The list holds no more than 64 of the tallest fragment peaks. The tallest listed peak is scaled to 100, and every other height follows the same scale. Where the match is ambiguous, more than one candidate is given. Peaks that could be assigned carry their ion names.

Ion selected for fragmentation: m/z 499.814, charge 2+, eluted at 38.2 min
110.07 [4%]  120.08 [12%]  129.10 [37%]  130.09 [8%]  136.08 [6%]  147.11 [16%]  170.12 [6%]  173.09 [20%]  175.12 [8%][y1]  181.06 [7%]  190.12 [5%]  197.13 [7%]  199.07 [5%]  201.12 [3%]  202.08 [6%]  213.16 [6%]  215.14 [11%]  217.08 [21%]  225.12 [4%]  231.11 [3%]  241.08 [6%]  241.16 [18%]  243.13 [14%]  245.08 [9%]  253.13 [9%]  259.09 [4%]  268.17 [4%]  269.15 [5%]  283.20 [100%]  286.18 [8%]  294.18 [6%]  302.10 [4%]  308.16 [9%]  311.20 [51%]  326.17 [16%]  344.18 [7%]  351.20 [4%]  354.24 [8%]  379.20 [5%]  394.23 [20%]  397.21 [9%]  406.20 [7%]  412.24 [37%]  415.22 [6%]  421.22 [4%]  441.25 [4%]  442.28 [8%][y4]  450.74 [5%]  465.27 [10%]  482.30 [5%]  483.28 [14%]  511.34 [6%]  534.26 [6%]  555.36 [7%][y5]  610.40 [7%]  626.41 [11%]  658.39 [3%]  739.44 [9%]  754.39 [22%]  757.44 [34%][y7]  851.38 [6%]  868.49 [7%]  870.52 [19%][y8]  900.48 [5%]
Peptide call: KLMALGPIR
Chance of being right: 90%
Modified residues: none | Elemental formula: C45H83N13O10S | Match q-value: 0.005 | Protein: Microtubule-actin cross-linking factor 1, isoforms 6/7 (Macf1, Q69ZZ9) | Protein positions: 1615-1623 | Organism: Mus musculus | Neutral mass: 997.613 Da | Order not shown by the fragments: M3-A4, G6-I8

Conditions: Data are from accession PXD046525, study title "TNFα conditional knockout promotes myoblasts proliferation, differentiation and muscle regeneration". The sample is from Mus musculus. Experimental condition: material: primary myoblasts; genotype: floxed control (Tnf flox); time: 2 days differentiation; extract: nuclear protein fraction. The peptides result from digestion with trypsin. MS2 spectra: HCD, acquired on Orbitrap Exploris 480.